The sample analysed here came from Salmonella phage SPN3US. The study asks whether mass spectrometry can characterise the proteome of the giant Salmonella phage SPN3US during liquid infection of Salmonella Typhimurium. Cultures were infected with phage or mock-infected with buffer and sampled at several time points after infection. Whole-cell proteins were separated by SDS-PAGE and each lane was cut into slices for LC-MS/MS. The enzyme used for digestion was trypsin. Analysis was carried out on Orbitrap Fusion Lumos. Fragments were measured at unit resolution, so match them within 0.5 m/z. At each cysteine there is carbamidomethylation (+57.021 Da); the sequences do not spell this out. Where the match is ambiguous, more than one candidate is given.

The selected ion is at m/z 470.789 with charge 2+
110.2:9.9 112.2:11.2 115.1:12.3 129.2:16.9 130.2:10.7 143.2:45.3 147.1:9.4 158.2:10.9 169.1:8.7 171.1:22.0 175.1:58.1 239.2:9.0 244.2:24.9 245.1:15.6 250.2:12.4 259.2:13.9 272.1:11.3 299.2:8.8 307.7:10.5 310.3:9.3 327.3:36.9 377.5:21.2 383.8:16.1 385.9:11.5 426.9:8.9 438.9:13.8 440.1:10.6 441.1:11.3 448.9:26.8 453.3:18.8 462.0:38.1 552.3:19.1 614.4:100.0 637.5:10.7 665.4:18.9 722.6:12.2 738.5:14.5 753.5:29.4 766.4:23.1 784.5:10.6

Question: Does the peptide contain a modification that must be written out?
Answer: The answer is no.

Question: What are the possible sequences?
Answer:
1. AVRPQLTR: high

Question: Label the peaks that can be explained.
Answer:
- y5, 614.4
- y1, 175.1
- a2, 143.2
- precursor-H2O(2+), 462.0
- b3, 327.3
- y6-NH3, 753.5
- b7, 766.4
- b2, 171.1
- b5, 552.3
- b6, 665.4
- a7, 738.5
- y4(2+) or y2-NH3, 259.2
- y6(2+), 385.9
- a6, 637.5
- y5(2+), 307.7
- b3-NH3, 310.3
- a3, 299.2

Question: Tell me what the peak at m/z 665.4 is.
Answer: m/z 665.4 is identified as b6, representing the first 6 residues (AVRPQL), charge 1+.

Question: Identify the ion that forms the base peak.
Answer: m/z 614.4 is labelled y5, which refers to the last 5 residues (PQLTR), charge 1+.

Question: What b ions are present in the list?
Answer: b2, b3, b5, b6 and b7.